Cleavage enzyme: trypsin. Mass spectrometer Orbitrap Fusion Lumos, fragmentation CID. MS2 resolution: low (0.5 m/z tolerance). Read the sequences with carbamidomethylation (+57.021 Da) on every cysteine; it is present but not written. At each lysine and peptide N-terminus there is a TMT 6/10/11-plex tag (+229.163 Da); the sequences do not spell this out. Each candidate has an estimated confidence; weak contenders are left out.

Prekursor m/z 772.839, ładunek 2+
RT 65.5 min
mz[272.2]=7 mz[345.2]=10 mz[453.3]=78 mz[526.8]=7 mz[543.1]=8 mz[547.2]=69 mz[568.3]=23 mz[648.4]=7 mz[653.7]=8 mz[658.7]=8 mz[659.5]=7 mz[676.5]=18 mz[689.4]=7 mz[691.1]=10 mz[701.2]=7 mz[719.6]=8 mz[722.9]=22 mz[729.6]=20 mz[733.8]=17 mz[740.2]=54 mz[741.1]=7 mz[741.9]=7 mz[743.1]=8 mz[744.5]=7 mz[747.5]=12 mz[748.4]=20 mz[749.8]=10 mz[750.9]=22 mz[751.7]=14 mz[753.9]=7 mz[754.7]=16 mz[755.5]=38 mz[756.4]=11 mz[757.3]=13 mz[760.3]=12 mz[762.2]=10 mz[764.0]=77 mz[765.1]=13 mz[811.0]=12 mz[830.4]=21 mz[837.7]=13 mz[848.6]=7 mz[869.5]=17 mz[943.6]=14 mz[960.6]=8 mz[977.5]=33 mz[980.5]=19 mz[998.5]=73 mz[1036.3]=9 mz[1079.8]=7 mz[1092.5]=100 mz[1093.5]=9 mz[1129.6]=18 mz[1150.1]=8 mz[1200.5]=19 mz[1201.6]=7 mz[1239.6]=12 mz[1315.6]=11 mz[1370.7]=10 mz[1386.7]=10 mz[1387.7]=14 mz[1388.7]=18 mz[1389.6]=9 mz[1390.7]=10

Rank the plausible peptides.
DSDEATEDFMR
Probability correct: 99%
Competing matches: -

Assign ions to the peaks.
453.3 -> y3 +FMR, 568.3 -> y4 +D, 869.5 -> y7 +ATE, 998.5 -> y8 +E, 1200.5 -> y10 +SD, 345.2 -> b1 +D, 547.2 -> b3 +SD, 676.5 -> b4 +E, 747.5 -> b5 +A, 848.6 -> b6 +T, 977.5 -> b7 +E, 1092.5 -> b8 +D, 1239.6 -> b9 +F, 1370.7 -> b10 +M, 980.5 -> y8-H2O, 830.4 -> b6-H2O, 648.4 -> a4, 764.0 -> parent-H2O²⁺, 1093.5 -> b8 M+1, 1201.6 -> y10 M+1